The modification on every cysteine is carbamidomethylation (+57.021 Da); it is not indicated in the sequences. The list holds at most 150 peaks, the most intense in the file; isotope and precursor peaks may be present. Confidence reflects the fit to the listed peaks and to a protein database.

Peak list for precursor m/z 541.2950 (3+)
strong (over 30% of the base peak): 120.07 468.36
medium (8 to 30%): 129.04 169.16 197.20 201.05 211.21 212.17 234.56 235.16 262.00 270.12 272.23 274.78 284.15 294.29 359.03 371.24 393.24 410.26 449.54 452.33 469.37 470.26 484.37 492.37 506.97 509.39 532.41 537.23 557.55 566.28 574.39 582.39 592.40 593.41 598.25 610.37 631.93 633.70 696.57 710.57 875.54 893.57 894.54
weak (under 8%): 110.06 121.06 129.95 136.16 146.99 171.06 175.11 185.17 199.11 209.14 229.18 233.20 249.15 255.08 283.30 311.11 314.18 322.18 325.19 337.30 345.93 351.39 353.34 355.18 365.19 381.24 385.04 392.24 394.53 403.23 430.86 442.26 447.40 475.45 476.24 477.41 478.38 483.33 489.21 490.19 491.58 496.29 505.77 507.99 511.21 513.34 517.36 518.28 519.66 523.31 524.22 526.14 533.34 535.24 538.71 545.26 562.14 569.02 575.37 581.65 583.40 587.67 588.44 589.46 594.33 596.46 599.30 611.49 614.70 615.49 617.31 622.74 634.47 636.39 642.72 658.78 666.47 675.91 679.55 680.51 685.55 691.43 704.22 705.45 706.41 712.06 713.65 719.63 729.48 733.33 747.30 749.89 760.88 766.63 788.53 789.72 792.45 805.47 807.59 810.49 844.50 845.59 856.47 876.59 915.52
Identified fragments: y2 = 272.23 | y3 = 371.24 | y4 = 468.36 | y5 = 582.39 | y6 = 729.48 | y7 = 844.50 | y8 = 915.52 | y9 2+ = 506.97 | y10 2+ = 557.55 | b4 = 410.26 | b5 = 509.39 | b6 = 610.37 | b9 = 893.57 | b4-NH3 = 393.24 | b5-NH3 = 492.37 | b6-H2O = 592.40 | b6-NH3 = 593.41 | b9-H2O = 875.54 | immonium F = 120.07 | y4 isotope = 469.37 | y5 isotope = 583.40 | b6-NH3 isotope = 594.33 | b6 isotope = 611.49 | b9-H2O isotope = 876.59 | b9 isotope = 894.54
Ranked matches:
1. QPLAVTPADFNPVPR (confidence 99%)
Explained intensity: 35%; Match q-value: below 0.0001; Protein's organism: Toxoplasma gondii; Neutral mass: 1620.863 Da; Residues the ladder does not order: Q1-A4, P14-R15

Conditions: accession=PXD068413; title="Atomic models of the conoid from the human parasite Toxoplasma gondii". The origin of the sample is Toxoplasma gondii. The sample was digested using trypsin. The peptides were measured on Orbitrap Eclipse. Low-resolution MS/MS; allow 0.5 m/z on fragment masses.